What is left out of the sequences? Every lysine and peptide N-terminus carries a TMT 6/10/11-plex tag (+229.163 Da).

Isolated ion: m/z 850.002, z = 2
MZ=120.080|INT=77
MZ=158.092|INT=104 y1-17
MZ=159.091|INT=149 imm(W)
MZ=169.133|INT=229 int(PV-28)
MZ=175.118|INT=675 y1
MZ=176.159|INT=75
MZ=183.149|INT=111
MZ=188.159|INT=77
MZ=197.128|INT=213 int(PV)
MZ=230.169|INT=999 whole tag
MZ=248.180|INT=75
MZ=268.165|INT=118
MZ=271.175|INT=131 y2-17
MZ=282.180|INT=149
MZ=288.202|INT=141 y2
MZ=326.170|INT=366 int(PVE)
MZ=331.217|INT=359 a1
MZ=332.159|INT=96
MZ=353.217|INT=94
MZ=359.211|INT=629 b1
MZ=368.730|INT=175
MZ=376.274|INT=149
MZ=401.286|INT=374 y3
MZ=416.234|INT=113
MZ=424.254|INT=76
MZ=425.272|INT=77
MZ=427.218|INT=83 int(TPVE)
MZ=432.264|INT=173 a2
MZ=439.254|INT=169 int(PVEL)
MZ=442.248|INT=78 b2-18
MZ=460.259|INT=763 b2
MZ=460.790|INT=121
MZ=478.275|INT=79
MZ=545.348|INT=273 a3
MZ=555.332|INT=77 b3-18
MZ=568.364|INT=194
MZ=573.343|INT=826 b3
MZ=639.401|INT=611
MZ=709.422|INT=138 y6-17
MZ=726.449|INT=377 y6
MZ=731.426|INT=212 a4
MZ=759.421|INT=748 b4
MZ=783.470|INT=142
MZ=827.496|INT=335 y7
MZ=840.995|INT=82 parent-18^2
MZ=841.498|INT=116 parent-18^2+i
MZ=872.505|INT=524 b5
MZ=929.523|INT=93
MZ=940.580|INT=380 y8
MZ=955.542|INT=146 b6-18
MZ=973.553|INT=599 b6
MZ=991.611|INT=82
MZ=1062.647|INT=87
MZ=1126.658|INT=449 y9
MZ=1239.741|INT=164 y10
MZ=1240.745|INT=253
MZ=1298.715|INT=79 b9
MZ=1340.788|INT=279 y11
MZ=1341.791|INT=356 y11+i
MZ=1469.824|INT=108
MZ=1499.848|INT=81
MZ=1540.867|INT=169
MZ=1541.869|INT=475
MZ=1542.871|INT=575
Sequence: ETLWLTPVELLR
Est. probability: 0.99
Molecular formula: C77[13C]4H132N17[15N]O21 | Calculated monoisotopic mass: 1697.9919 Da | Explained intensity: 72% | Organism: Drosophila melanogaster | Residues whose order the peaks leave open: P7-E9

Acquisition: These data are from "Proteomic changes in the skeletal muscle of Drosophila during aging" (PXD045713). The sample was sourced from Drosophila melanogaster. The sample: run type: fraction series; strain: w1118; material: thorax (skeletal muscle), male; mixed conditions: age 1 week and 8 weeks; fraction: 3. Cleaved with trypsin. Instrument: Orbitrap Fusion (fragmentation by HCD).